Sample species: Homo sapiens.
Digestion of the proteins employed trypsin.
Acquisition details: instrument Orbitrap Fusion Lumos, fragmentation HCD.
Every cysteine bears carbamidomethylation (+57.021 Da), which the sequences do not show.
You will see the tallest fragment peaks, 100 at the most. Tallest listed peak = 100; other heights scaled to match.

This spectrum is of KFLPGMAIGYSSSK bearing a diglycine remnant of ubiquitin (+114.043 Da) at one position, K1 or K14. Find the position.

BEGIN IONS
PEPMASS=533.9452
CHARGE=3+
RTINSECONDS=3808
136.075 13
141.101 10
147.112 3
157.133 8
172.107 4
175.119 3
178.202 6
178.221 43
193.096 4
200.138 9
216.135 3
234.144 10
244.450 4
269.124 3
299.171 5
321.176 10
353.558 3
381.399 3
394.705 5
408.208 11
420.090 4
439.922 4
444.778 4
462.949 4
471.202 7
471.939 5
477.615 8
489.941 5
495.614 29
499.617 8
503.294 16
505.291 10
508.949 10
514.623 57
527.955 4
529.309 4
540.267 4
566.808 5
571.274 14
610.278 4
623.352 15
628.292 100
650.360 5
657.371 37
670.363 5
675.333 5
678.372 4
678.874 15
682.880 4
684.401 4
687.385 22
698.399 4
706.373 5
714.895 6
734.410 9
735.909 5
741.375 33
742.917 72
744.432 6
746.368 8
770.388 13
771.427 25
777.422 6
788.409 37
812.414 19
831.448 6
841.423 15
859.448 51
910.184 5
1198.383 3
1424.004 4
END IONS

The peptide is K(+114.04)FLPGMAIGYSSSK; the site is K1. Supporting ion data: y6 at 628.292, b6 at 788.409 and b7 at 859.448. Fit: K1, not K14.

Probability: 99%
Assigned peaks: 136.075 is imm(Y), 147.112 is y1, 216.135 is y2-H2O, 234.144 is y2, 321.176 is y3, 394.705 is b6++, 408.208 is y4, 503.294 is b3, 540.267 is y11-H2O++, 571.274 is y5, 610.278 is y6-H2O, 628.292 is y6, 657.371 is b5, 675.333 is b12-NH3++, 741.375 is y7, 788.409 is b6, 812.414 is y8, 831.448 is a7, 859.448 is b7